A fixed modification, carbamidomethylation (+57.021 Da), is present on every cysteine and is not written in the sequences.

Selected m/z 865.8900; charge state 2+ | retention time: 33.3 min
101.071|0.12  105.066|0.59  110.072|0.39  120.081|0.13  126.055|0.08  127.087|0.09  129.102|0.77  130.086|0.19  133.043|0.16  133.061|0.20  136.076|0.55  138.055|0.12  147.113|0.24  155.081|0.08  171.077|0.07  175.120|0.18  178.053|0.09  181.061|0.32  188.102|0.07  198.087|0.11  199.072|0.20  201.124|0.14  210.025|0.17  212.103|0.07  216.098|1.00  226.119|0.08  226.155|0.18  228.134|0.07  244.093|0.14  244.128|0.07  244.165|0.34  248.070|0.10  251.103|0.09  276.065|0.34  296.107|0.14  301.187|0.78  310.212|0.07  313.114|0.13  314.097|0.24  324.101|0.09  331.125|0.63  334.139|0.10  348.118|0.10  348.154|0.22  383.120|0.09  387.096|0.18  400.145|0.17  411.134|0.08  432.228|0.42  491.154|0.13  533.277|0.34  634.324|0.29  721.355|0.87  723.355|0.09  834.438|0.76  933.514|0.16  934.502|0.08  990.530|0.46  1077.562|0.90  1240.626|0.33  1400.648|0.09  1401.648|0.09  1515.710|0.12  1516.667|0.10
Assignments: 147.113 -> y1, 244.165 -> y2, 301.187 -> y3, 432.228 -> y4, 533.277 -> y5, 634.324 -> y6, 721.355 -> y7, 834.438 -> y8, 933.514 -> y9, 990.530 -> y10, 1077.562 -> y11, 1240.626 -> y12, 1400.648 -> y13, 216.098 -> b2, 331.125 -> b3, 491.154 -> b4, 129.102 -> y1-H2O, 130.086 -> y1-NH3, 226.155 -> y2-H2O, 198.087 -> b2-H2O, 199.072 -> b2-NH3, 313.114 -> b3-H2O, 314.097 -> b3-NH3, 188.102 -> a2, 127.087 -> internal-GP-CO, 155.081 -> internal-GP, 201.124 -> internal-IS, 226.119 -> internal-SGV-H2O, 244.093 -> internal-QD, 244.128 -> internal-SGV, 248.070 -> internal-DC-CO, 251.103 -> internal-YS, 276.065 -> internal-DC, 296.107 -> internal-CY-CO, 324.101 -> internal-CY, 411.134 -> internal-CYS, 101.071 -> imm. Q, 133.043 -> imm. C(cam), 136.076 -> imm. Y, 1401.648 -> y13 M+1
Matches:
  SQDCYSGVISTTMGPK	99%
Modifications: only the fixed ones | Precursor mass error: +0.2 ppm | Source protein: phospholipase A2 inhibitor and Ly6/PLAUR domain-containing protein (PINLYP, A6NC86) | Protein positions: 77-92 | Precursor neutral mass: 1729.765 Da | Order not shown by the fragments: S1-Q2

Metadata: Sample source (organism): Homo sapiens. Conditions of this sample: material: ejaculated spermatozoa. Enzyme: trypsin. Dissociation method: HCD.